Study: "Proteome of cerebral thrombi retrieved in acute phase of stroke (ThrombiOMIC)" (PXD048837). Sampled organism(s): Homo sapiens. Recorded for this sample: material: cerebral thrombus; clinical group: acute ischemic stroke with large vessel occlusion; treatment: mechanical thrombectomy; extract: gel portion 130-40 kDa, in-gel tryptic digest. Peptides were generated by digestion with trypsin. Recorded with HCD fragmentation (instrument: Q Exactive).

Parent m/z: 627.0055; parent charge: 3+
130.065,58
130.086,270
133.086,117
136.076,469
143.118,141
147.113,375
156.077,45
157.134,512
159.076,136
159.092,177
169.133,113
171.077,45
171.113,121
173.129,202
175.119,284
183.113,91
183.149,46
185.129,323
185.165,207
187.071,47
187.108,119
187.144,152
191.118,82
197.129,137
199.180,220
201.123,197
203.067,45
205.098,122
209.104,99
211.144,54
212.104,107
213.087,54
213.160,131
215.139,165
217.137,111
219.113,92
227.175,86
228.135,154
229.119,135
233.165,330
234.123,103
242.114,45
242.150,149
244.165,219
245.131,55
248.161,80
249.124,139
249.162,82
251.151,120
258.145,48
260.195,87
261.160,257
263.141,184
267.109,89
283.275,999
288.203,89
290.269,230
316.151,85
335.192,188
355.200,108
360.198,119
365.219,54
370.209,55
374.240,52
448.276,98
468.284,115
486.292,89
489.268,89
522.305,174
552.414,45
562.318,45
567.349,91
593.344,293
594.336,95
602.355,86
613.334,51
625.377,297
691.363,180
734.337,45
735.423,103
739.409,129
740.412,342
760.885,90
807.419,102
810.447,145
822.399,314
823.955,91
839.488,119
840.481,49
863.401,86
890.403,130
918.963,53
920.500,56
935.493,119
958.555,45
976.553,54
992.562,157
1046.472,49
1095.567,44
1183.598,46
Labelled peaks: 147.113 y1 +K | 248.161 y2 +T | 335.192 y3 +S | 448.276 y4 +I | 562.318 y5 +N | 691.363 y6 +E | 822.399 y7 +M | 935.493 y8 +L | 810.447 y14++ | 159.076 b2 +TG | 486.292 b5 +TII | 130.086 y1-NH3 | 159.092 y3-H2O++ | 242.114 b3-H2O | 355.200 b4-H2O | 468.284 b5-H2O | 567.349 b6-H2O
Proposed sequence: TGTIIVIDMLMENISTK (0.90)
Mods: none; Formula: C81H143N19O27S2; Precursor mass error: +5.6 ppm; Matched intensity: 18%; Bonds covered: 11 of 16; Protein match: Tyrosine-protein phosphatase non-receptor type 6 (PTPN6, P29350); Species: Homo sapiens; Order not shown by the fragments: T1-G2, V6-M9